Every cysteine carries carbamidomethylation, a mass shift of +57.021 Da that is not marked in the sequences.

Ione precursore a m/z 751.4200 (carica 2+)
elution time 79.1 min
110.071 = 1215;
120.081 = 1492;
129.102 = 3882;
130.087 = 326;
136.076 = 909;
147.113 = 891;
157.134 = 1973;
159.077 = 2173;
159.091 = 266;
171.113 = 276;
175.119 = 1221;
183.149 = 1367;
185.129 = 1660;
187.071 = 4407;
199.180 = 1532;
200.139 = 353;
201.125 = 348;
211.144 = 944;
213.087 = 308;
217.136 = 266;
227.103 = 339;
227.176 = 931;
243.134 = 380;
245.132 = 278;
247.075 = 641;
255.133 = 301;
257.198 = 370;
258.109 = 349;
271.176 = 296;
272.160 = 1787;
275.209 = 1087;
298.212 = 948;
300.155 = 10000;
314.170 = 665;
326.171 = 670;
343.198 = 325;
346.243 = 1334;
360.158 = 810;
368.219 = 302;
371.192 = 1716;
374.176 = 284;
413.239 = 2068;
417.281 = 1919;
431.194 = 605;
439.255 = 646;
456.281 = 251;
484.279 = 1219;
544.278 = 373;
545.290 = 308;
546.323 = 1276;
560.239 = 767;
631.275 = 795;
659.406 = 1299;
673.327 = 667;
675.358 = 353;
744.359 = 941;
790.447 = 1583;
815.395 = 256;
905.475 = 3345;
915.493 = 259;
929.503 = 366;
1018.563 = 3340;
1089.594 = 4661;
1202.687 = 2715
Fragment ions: y(1)+ = 147.113, y(2)+ = 275.209, y(3)+ = 346.243, y(4)+ = 417.281, y(5)+ = 546.323, y(6)+ = 659.406, y(7)+ = 790.447, y(8)+ = 905.475, y(9)+ = 1018.563, y(10)+ = 1089.594, y(11)+ = 1202.687, b(2)+ = 187.071, b(3)+ = 300.155, b(4)+ = 413.239, b(5)+ = 484.279, y(1)-H2O+ = 129.102, y(1)-NH3+ = 130.087, y(2)-H2O+ = 257.198, a(2)+ = 159.077, a(3)+ = 272.160, a(5)+ = 456.281, internal-AI-CO = 157.134, internal-AI = 185.129, internal-IL-CO = 199.180, internal-AK = 200.139, internal-MI-CO = 217.136, internal-IL = 227.176, internal-IE = 243.134, internal-MI = 245.132, internal-DM = 247.075, internal-AAK = 271.176, internal-AIL = 298.212, internal-IEA = 314.170, internal-LDM = 360.158, internal-MIE = 374.176, internal-ALDM = 431.194
Putative IDs:
* DAILALDMIEAAKK	0.99
Formula: C66H116N16O21S | Calculated mass: 1500.8222 Da | Precursor error: +2.2 ppm | Cleavages seen: 12 of 13

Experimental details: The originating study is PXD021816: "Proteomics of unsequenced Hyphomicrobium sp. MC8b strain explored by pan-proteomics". organism=Hyphomicrobium sp. MC8b. Differential label-free shotgun proteomics of the unsequenced dichloromethane-degrading bacterium Hyphomicrobium sp. MC8b grown with dichloromethane or methanol as sole carbon source (five biological replicates each in the study), searched against a pan-proteome database of 13 Hyphomicrobium genomes. The aim was to identify proteins needed for dichloromethane degradation, notably the DcmA dehalogenase. Experimental condition: strain: MC8b; material: cells; medium: mineral minimal medium; time: exponential phase; genome: PRJEB40967. The sample was digested using trypsin. Run on Q Exactive HF.